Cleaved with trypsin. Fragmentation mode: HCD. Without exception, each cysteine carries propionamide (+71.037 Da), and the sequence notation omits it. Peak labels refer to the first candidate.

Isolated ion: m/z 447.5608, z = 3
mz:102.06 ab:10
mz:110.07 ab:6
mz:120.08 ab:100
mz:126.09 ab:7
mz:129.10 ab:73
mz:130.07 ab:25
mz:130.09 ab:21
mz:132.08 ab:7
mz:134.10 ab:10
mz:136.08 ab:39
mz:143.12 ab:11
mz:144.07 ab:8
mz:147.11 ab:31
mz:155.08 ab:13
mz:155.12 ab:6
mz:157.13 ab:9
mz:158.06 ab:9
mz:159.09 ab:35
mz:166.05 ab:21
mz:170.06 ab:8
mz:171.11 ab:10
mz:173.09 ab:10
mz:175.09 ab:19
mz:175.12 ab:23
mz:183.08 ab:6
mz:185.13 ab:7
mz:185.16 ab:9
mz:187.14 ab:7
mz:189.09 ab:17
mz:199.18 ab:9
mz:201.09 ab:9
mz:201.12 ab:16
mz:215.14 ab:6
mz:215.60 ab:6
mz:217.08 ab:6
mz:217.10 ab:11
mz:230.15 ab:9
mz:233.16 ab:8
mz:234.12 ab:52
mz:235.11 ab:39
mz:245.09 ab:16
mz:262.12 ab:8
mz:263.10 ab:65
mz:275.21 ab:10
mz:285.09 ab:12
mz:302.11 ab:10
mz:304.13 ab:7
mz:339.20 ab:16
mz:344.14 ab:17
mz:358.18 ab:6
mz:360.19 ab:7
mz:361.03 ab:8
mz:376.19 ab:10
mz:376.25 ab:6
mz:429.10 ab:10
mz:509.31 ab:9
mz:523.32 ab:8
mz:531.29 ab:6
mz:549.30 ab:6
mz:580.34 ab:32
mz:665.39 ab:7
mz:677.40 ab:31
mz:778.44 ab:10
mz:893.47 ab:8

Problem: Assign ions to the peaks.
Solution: y1 +K (147.11); y2 +K (275.21); y3 +T (376.25); y4 +F (523.32); y5 +G (580.34); y6 +P (677.40); y6++ (339.20); y7 +T (778.44); y8 +D (893.47); b2 +NF (262.12); y1-H2O (129.10); y1-NH3 (130.09); b2-NH3 (245.09); a2 (234.12); imm F (120.08); imm W (159.09)

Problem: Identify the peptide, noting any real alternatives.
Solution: NFWDTPGFTKK
Match confidence: 0.99

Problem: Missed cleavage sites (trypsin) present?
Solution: Yes, 1: after K10.

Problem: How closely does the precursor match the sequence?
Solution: The mass error is +3.3 ppm, as the calculated m/z is 447.5593.

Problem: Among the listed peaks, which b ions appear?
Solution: b2.